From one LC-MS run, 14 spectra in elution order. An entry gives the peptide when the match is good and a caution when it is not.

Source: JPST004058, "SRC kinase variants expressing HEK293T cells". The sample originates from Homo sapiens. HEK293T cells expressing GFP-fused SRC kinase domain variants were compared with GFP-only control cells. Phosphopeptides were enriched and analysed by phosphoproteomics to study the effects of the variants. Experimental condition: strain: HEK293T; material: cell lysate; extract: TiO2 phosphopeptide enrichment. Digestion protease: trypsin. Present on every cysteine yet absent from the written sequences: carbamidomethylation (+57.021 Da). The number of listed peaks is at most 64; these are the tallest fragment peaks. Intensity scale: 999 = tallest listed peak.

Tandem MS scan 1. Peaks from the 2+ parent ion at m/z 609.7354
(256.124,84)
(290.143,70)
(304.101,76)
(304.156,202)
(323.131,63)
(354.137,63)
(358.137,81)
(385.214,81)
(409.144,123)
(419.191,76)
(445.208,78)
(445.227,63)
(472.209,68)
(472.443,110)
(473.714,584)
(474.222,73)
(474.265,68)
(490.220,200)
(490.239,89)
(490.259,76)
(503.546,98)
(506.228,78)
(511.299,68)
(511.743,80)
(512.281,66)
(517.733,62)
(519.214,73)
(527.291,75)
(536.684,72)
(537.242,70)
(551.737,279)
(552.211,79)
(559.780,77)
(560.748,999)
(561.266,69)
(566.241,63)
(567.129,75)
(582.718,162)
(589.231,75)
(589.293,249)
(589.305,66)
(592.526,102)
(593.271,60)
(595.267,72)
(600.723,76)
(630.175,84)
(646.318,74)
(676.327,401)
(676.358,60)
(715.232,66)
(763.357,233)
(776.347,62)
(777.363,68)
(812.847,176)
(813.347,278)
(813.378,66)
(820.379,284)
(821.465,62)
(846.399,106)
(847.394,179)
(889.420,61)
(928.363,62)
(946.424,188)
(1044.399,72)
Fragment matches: precursor-H3PO4 2+ 560.75, y10-H3PO4 2+ 473.71, y6 676.33, y8 820.38, y5 589.29, y7 763.36, y4 490.22, y10-H3PO4 946.42, b7 630.18, b5-H3PO4 358.14, y9-H3PO4 2+ 445.21, precursor-H2O 2+ 600.72, y3 419.19, y10 1044.40, y4-H2O 472.21
Assignment: SSGS[Phospho]GSSVADER
Estimated probability: 98%
Modifications: phosphorylation on S4; Error: +0.1 ppm; Bond coverage: 7 of 11; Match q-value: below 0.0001; Species: Homo sapiens; Precursor neutral mass: 1217.456 Da

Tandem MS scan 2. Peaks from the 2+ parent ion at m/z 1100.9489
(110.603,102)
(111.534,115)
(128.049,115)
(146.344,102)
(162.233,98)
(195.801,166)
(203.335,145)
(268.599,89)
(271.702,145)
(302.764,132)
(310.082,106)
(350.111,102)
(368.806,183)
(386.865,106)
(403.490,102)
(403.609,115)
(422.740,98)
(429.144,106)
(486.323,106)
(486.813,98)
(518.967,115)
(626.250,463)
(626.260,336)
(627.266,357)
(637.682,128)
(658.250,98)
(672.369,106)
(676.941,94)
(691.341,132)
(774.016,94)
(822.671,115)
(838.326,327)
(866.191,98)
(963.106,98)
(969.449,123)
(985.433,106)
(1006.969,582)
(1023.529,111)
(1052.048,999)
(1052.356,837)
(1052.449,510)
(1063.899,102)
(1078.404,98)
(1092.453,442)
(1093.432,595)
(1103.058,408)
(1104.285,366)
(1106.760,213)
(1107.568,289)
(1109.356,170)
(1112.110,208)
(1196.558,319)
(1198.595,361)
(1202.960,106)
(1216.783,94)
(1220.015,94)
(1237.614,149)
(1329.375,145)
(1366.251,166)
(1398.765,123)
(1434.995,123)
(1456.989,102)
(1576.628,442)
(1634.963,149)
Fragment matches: b7 626.25, precursor-NH3 2+ 1092.45, b9 838.33, y12 1196.56
Assignment: TSGGDHAPDS[Phospho]PSGENSPAPQGR
Estimated probability: 55%
Precursor neutral mass: 2199.883 Da

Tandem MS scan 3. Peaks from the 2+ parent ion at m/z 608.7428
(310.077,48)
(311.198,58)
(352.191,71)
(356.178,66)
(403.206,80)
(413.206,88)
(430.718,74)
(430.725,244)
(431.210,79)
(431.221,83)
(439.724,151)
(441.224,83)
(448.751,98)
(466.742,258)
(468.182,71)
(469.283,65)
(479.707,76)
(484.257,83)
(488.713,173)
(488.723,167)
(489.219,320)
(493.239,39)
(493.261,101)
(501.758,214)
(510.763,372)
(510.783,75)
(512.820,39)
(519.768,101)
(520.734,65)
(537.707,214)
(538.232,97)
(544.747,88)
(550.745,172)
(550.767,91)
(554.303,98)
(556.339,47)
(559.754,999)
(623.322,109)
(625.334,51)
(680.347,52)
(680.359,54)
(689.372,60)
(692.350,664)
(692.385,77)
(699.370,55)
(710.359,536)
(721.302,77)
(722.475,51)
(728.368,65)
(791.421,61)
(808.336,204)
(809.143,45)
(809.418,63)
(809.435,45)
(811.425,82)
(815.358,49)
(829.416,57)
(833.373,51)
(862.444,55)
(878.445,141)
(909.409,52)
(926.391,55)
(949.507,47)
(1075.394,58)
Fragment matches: precursor-H3PO4 2+ 559.75, y6-H3PO4 710.36, y8 2+ 537.71, y6 808.34, y8-H3PO4 2+ 488.71, y5-H3PO4 623.32, y4 554.30, y3 441.22, y5 721.30, y7-H3PO4 809.42, b8-H3PO4 815.36, b3 310.08
Assignment: AAS[Phospho]VSS[Phospho]LHER
Estimated probability: 98%
Modifications: phosphorylation on S3 and phosphorylation on S6; Error: +2.0 ppm; Bond coverage: 6 of 9; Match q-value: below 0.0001; Species: Homo sapiens; Precursor neutral mass: 1215.471 Da

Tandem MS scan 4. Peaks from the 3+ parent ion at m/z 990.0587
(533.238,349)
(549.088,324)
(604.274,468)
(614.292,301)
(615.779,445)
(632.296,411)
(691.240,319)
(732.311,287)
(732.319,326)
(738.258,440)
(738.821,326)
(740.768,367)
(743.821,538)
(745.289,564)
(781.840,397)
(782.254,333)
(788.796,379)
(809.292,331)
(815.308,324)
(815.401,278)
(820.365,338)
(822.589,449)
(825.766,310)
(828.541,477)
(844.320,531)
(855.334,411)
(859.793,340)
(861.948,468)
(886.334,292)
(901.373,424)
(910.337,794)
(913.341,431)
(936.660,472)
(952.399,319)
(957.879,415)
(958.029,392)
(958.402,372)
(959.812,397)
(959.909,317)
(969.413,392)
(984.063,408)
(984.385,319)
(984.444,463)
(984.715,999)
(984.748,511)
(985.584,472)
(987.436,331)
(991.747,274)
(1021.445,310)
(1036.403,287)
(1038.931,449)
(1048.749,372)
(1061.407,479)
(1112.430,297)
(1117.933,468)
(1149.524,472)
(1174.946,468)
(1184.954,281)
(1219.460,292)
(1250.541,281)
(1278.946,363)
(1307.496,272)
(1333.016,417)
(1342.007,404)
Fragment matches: precursor-NH3 3+ isotope 984.72, y15 2+ 910.34, y14-NH3 2+ 844.32, y20-NH3 2+ 1174.95, y18 2+ 1038.93, y12 2+ 738.26, b24 2+ 1333.02, y16-H2O 2+ 957.88, precursor-H2O 3+ 984.06, b15-H2O 2+ 781.84, y13 2+ 788.80, y4 533.24, b7 732.32, b14-NH3 2+ 738.82, precursor-NH3 3+ 984.39, b10 1036.40
Assignment: SSLSNNECGSLDKTSPEM[Oxidation]SNS[Phospho]NNDER
Estimated probability: 40%
Also possible: SSLSNNECGSLDKTSPEM[Oxidation]S[Phospho]NSNNDER (30%); SSLSNNECGSLDKTS[Phospho]PEM[Oxidation]SNSNNDER (15%)
Species: Homo sapiens; Precursor neutral mass: 2967.154 Da

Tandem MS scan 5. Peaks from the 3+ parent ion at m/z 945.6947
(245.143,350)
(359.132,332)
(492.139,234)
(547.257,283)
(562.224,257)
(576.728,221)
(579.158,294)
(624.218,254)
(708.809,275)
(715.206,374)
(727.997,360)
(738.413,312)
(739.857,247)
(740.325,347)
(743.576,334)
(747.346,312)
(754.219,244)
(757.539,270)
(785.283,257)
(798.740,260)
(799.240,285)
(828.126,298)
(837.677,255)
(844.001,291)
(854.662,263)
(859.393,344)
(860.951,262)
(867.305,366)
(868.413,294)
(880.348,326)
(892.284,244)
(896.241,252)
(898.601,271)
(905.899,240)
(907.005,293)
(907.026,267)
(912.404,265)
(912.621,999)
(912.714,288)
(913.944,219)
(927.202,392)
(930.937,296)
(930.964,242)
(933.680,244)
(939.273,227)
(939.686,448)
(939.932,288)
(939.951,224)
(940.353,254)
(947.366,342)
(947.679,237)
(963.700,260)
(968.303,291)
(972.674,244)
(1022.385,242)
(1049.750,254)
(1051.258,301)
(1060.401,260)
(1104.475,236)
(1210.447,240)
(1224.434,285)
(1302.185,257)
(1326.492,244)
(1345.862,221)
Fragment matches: precursor-H2O 3+ 939.69, y9 2+ 562.22, y13 2+ 785.28, b7 754.22, y8 1022.39, y10 1210.45, b10 2+ 576.73
Assignment: EAAAES[Phospho]DRELNEDDSTDCDDDVQR
Estimated probability: 85%
Modifications: phosphorylation on S6; Error: +5.8 ppm; Bond coverage: 6 of 23; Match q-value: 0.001; Species: Homo sapiens; Precursor neutral mass: 2834.062 Da

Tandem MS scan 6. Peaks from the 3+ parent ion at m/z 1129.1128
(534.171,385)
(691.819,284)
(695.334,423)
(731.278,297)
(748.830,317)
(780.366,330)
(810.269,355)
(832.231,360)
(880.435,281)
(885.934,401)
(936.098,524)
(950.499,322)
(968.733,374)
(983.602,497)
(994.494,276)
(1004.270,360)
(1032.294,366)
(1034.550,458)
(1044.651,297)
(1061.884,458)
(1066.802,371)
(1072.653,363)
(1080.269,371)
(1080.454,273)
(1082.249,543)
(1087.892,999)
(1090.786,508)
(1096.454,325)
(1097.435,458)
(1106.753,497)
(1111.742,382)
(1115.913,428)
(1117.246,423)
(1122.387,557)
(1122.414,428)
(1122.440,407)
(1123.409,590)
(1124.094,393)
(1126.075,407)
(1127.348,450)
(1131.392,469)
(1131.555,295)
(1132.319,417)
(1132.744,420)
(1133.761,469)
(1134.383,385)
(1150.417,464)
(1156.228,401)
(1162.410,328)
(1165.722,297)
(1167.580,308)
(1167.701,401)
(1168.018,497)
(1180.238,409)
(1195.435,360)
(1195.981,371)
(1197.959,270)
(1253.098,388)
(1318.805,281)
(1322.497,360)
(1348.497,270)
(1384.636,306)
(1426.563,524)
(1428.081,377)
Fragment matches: y26 2+ 1426.56, b22 2+ 1122.41, b5 534.17, b28-H3PO4 2+ 1428.08, b23-NH3 2+ 1162.41, precursor-H3PO4 3+ 1096.45, y13 2+ 748.83, b26 2+ 1348.50
Assignment: SDDESPSTSSGSS[Phospho]DADQRDPAAPEPEEQEER
Estimated probability: 10%
Also possible: SDDESPSTSS[Phospho]GSSDADQRDPAAPEPEEQEER (10%); SDDESPSTSSGS[Phospho]SDADQRDPAAPEPEEQEER (10%); SDDESPSTS[Phospho]SGSSDADQRDPAAPEPEEQEER (10%)
Precursor neutral mass: 3384.317 Da

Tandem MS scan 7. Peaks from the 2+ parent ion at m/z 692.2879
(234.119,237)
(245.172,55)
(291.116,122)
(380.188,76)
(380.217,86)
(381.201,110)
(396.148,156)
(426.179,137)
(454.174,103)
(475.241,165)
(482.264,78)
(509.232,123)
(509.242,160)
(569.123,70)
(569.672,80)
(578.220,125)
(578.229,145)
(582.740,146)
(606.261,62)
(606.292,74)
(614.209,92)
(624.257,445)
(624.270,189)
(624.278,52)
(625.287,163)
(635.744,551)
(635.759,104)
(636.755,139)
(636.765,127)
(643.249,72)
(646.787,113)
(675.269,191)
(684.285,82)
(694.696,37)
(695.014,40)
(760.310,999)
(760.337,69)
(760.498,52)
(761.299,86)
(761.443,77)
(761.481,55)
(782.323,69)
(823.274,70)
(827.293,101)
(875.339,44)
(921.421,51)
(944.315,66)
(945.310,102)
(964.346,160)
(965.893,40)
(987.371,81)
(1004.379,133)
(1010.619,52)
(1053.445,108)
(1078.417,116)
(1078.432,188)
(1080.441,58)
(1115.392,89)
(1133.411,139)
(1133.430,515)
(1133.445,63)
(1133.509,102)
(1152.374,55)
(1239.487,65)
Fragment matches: y5 760.31, y9 2+ 635.74, y8 1133.43, b5 624.26, b7 964.35, y7 1004.38, b4 509.23, internal-PY[Phospho]I 454.17, y8-H2O 1115.39, y7-NH3 987.37, b3 380.19, b5-H2O 606.26, y6 875.34
Assignment: LHEEDPY[Phospho]ICK
Estimated probability: 99%
Modifications: phosphorylation on Y7; Error: +2.5 ppm; Bond coverage: 6 of 9; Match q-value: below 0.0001; Species: Homo sapiens; Precursor neutral mass: 1382.561 Da

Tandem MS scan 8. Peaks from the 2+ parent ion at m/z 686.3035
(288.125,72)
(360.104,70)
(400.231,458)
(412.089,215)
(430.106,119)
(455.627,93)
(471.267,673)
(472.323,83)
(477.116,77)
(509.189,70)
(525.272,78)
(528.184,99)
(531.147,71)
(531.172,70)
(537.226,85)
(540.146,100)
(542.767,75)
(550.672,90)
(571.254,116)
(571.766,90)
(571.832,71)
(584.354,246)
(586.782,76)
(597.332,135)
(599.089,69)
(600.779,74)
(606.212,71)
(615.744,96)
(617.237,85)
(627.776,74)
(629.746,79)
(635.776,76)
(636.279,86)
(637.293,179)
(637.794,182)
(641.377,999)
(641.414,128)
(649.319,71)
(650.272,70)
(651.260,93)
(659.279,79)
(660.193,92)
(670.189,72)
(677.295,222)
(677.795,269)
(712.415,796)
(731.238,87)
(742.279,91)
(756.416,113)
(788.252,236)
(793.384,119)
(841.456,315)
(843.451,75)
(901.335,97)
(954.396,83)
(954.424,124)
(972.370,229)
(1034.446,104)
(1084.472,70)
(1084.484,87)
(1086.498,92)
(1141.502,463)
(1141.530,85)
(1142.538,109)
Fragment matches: y6 641.38, y7 712.42, y4 471.27, y10 1141.50, y3 400.23, y8 841.46, precursor-NH3 2+ 677.80, y5 584.35, b7 788.25, b9 972.37, precursor-H2O 2+ 677.30, y10 2+ 571.25, b8 901.34, b5 660.19, b6 731.24, y9 1084.48, y11 2+ isotope 636.28, y11 2+ 635.78, b4 531.15
Assignment: TEGY[Phospho]EAGLAPQR
Estimated probability: 99%
Modifications: phosphorylation on Y4; Error: +4.1 ppm; Bond coverage: 9 of 11; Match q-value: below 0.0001; Species: Homo sapiens; Precursor neutral mass: 1370.592 Da

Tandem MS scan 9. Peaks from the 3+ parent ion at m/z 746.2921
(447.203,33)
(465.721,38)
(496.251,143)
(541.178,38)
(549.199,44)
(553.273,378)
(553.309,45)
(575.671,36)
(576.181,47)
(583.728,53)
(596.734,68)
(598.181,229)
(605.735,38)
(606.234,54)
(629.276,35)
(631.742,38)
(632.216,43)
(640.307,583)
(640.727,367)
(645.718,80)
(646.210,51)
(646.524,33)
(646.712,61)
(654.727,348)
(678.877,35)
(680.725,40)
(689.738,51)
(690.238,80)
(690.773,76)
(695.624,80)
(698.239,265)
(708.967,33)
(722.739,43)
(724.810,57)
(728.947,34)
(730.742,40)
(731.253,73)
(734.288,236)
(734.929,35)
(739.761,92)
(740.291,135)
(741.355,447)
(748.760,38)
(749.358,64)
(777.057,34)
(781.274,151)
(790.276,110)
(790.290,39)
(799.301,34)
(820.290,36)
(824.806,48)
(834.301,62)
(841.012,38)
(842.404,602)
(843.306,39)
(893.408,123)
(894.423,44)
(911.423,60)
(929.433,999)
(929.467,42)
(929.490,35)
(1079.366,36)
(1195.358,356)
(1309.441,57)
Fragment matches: y9 929.43, y8 842.40, y6 640.31, y7 741.36, y5 553.27, b10 1195.36, b11 2+ 654.73, b12 2+ 698.24, b10 2+ 598.18, y4 496.25, precursor-H2O 3+ 740.29, b14-H2O 2+ 790.28, b13-H2O 2+ 739.76, b11-H2O 2+ 645.72, b11-NH3 2+ isotope 646.71, y9-H2O 911.42, b11-H3PO4 2+ isotope 606.23, b11-NH3 2+ 646.21, b10-H3PO4 2+ 549.20, b11-H3PO4 2+ 605.74, b13 2+ 748.76
Assignment: DSTS[Phospho]QHDDDNISTTSGFSSR
Estimated probability: 45%
Also possible: DS[Phospho]TSQHDDDNISTTSGFSSR (30%); DST[Phospho]SQHDDDNISTTSGFSSR (15%)
Species: Homo sapiens; Precursor neutral mass: 2235.854 Da

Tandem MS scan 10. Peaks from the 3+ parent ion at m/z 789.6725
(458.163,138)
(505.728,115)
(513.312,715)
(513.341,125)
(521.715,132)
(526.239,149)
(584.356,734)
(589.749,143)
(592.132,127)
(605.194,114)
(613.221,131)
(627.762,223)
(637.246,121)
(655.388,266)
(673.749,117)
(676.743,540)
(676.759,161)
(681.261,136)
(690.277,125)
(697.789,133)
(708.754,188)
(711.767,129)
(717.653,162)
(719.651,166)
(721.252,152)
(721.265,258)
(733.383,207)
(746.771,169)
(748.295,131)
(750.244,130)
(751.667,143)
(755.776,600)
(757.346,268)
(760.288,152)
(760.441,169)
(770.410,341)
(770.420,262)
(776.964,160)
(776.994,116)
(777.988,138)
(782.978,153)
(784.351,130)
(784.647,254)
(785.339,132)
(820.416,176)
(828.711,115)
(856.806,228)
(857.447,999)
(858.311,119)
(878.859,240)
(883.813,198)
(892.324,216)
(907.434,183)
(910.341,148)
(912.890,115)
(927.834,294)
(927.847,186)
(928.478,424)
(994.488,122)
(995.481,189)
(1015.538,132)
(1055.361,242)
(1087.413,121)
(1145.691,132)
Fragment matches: y8 857.45, y5 584.36, y4 513.31, b14 2+ 755.78, b12 2+ 676.74, y9 928.48, y6 655.39, y7 770.42, b9 1055.36, b18-H3PO4 2+ 878.86, b16 2+ 856.81, b12-H3PO4 2+ 627.76, b17 2+ 892.32, b18 2+ 927.85, b14-H2O 2+ 746.77
Assignment: S[Phospho]VSESHTSCPAESASDAAPLQR
Estimated probability: 45%
Also possible: SVS[Phospho]ESHTSCPAESASDAAPLQR (15%); SVSES[Phospho]HTSCPAESASDAAPLQR (15%); SVSESHTS[Phospho]CPAESASDAAPLQR (10%)
Species: Homo sapiens; Precursor neutral mass: 2365.996 Da

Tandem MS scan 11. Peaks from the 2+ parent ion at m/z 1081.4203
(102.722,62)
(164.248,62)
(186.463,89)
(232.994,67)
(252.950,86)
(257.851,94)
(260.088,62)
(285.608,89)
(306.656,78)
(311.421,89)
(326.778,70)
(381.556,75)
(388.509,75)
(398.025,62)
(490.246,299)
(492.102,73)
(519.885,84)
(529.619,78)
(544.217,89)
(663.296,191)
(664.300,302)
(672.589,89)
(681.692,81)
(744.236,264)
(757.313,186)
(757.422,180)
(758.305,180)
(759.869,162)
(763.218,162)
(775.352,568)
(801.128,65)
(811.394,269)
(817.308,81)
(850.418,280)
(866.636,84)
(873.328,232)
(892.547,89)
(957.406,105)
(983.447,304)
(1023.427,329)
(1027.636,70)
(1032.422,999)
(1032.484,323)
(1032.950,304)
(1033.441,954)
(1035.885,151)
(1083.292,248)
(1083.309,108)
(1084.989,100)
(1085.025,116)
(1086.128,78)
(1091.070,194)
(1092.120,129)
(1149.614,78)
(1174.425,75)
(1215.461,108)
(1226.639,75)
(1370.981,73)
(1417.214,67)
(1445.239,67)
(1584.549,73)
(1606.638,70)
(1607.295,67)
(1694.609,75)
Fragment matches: precursor-H3PO4 2+ 1032.42, y7-H3PO4 775.35, y4 490.25, y7 873.33, b7 663.30, y6 758.31, y10-H3PO4 1215.46
Assignment: KSDSSSASVCS[Phospho]IDS[Phospho]TDDLK
Estimated probability: 30%
Also possible: KSDSSSASVCS[Phospho]IDST[Phospho]DDLK (20%); KSDSSSAS[Phospho]VCSIDS[Phospho]TDDLK (20%); KSDSSSAS[Phospho]VCSIDST[Phospho]DDLK (15%)
Species: Homo sapiens; Precursor neutral mass: 2160.826 Da

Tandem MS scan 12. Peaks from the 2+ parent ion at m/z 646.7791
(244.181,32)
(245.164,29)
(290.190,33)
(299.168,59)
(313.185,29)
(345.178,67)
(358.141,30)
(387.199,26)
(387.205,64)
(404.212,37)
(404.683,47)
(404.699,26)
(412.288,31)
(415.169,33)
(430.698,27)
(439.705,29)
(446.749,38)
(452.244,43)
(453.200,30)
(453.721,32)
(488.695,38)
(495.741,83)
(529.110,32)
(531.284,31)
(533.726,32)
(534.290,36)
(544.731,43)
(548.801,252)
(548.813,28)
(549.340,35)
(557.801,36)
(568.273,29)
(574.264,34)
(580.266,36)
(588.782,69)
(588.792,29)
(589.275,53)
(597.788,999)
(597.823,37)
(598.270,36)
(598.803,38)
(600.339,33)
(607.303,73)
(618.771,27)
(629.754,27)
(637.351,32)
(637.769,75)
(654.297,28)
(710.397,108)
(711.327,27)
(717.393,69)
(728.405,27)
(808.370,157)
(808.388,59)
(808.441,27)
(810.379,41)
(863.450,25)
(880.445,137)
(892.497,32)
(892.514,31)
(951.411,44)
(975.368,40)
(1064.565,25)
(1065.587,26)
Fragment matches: precursor-H3PO4 2+ 597.79, y7 808.37, y7-H3PO4 710.40, y9-H3PO4 2+ 495.74, precursor-H2O 2+ 637.77, b4-H3PO4 387.21, b9-H3PO4 951.41, y9 2+ 544.73, y8 975.37, a3 290.19, y3-H3PO4 313.19, y5 654.30
Assignment: GFLS[Phospho]PGSRS[Phospho]PK
Estimated probability: 90%
Also possible: GFLS[Phospho]PGS[Phospho]RSPK (5%)
Modifications: phosphorylation on S4 and phosphorylation on S9; Error: +5.7 ppm; Bond coverage: 4 of 10; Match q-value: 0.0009; Species: Homo sapiens; Precursor neutral mass: 1291.544 Da

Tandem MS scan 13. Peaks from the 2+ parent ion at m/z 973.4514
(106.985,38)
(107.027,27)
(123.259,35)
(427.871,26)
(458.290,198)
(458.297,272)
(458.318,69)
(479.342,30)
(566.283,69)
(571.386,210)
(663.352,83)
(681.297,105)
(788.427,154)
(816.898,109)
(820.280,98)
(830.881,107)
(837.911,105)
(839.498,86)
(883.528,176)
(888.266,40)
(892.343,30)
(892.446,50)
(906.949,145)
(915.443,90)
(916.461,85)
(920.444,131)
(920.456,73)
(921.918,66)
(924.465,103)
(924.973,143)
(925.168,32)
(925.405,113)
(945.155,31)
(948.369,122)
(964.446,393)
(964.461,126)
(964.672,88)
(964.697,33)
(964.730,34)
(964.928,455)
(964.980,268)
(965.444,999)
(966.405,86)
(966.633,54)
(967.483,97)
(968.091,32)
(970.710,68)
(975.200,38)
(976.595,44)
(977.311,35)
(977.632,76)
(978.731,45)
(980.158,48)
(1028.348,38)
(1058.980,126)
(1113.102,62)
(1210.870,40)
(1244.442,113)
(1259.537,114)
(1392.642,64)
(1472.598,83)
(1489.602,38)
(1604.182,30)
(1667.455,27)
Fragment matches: precursor-NH3 2+ 964.93, precursor-H2O 2+ 964.45, y4 458.30, y5 571.39, y8 883.53, precursor-H3PO4 2+ isotope 924.97, b11-NH3 1244.44, precursor-H3PO4 2+ 924.47
Assignment: QEGHLDSES[Phospho]PTNIPLTK
Estimated probability: 50%
Also possible: QEGHLDS[Phospho]ESPTNIPLTK (10%)
Precursor neutral mass: 1944.888 Da

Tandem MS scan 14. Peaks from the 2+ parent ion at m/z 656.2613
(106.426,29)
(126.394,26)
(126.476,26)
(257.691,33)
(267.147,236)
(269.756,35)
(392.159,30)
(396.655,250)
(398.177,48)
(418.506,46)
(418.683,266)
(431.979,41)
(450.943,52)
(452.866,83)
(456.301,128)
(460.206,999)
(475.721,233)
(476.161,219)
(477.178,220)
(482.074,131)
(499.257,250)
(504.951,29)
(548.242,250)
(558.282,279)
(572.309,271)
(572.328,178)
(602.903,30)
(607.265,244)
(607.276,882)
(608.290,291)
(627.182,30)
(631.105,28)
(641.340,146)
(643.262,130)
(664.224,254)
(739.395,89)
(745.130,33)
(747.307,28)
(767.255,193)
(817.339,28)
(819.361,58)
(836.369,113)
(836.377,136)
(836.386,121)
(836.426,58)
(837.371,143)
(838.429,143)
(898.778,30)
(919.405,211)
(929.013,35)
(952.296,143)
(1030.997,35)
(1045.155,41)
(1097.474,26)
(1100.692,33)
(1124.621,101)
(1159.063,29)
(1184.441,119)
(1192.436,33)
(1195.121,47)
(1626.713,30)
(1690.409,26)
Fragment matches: y8-H3PO4 2+ 460.21, precursor-H3PO4 2+ 607.28, y5 572.31, y7 2+ 418.68, a2 267.15, b3 476.16, y8-H3PO4 919.41, y6-H3PO4 641.34, b7 952.30, y7 836.37
Assignment: FFT[Phospho]PS[Phospho]PDGRK
Estimated probability: 98%
Modifications: phosphorylation on T3 and phosphorylation on S5; Error: -1.3 ppm; Bond coverage: 3 of 9; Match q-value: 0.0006; Species: Homo sapiens; Precursor neutral mass: 1310.508 Da